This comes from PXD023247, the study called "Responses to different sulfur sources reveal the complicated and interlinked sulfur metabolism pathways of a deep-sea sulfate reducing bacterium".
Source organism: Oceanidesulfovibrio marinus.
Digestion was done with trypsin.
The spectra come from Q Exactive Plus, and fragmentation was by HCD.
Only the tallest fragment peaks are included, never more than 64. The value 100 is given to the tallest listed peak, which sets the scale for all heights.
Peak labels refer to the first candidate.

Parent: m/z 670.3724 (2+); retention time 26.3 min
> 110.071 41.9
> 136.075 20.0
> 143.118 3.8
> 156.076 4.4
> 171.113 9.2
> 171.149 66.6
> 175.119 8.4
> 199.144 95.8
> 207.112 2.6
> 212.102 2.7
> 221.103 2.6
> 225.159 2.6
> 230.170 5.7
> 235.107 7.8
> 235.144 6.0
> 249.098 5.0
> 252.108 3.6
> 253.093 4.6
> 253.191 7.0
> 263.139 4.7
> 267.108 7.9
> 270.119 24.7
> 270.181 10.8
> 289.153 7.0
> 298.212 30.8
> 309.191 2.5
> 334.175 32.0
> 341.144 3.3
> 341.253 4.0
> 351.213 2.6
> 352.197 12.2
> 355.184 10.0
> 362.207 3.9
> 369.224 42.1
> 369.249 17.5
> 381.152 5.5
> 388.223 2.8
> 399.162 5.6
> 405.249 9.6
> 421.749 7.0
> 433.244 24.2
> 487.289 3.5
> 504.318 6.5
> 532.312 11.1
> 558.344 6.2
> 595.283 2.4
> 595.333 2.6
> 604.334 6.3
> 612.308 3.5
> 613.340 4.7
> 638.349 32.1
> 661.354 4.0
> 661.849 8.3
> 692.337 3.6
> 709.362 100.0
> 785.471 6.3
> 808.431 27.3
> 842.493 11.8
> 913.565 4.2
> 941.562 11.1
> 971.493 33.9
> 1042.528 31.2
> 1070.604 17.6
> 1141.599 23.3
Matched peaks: y_1 +R 175.119, y_3 +PP 369.224, y_5 +NE 612.308, y_6 +P 709.362, y_6++ 355.184, y_7 +V 808.431, y_8 +Y 971.493, y_9 +A 1042.528, y_10 +V 1141.599, b_2 +VV 199.144, b_3 +V 298.212, b_4 +A 369.249, b_5 +Y 532.312, y_3-H2O 351.213, y_3-NH3 352.197, y_5-NH3 595.283, y_6-NH3 692.337, a_2 171.149, a_4 341.253, a_5 504.318, int. VA-CO 143.118, int. VA 171.113, int. AY-CO 207.112, int. PN 212.102, int. AY 235.107, int. YV-CO 235.144, int. YV 263.139, int. VVA 270.181, int. VAY 334.175, int. PNE 341.144, int. VVAY 433.244, immonium Y 136.075
Peptide call: VVVAYVPNEPPR (99%)
Mods: none | Calculated monoisotopic mass: 1338.7296 Da | Mass error: +0.5 ppm | Share of listed intensity explained: 71% | From protein: Dissimilatory-type sulfite reductase subunit beta (dsrB, A0A6P1ZKV4) | Protein positions: 301-312 | Measured neutral mass: 1338.730 Da | Order not fixed by the main ion series: N8-E9